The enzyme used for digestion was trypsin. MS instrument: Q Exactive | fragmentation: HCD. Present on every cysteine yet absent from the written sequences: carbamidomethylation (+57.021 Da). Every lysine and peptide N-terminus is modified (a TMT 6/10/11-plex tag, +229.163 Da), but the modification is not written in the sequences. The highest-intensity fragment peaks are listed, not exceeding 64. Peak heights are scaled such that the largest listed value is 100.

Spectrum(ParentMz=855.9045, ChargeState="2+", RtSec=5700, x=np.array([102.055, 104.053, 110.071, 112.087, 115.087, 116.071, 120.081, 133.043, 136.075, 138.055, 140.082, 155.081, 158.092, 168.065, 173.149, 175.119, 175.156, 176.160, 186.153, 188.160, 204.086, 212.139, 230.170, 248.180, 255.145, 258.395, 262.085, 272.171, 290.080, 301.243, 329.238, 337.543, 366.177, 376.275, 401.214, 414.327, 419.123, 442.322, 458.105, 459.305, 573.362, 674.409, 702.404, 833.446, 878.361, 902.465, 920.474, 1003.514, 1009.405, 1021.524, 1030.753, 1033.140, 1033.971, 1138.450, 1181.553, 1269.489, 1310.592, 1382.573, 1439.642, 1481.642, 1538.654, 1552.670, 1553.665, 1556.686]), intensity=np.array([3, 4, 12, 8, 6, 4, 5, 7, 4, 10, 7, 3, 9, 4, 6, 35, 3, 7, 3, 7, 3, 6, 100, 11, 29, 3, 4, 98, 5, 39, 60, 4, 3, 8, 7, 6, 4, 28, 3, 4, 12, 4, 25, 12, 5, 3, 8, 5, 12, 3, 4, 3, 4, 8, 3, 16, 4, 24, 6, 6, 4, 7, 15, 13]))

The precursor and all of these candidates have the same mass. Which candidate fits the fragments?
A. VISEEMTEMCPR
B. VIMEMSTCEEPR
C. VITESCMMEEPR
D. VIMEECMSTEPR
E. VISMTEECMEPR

Best fit: B
The number of matched b and y ions is 7 for A, 18 for B, 10 for C, 13 for D and 9 for E.

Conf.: very strong
Ion assignments: 102.055 -> imm E; 104.053 -> imm M; 112.087 -> imm R-NH3; 133.043 -> imm C(cam); 158.092 -> y1-NH3; 175.119 -> y1; 230.170 -> intact tag; 255.145 -> y2-NH3; 262.085 -> int. TC; 272.171 -> y2; 290.080 -> int. CE; 301.243 -> a1; 329.238 -> b1; 401.214 -> y3; 414.327 -> a2; 419.123 -> int. CEE; 442.322 -> b2; 573.362 -> b3; 674.409 -> a4; 702.404 -> b4; 833.446 -> b5; 878.361 -> y7; 902.465 -> b6-H2O; 920.474 -> b6; 1003.514 -> b7-H2O; 1009.405 -> y8; 1021.524 -> b7; 1138.450 -> y9; 1181.553 -> b8; 1269.489 -> y10; 1310.592 -> b9; 1382.573 -> y11; 1439.642 -> b10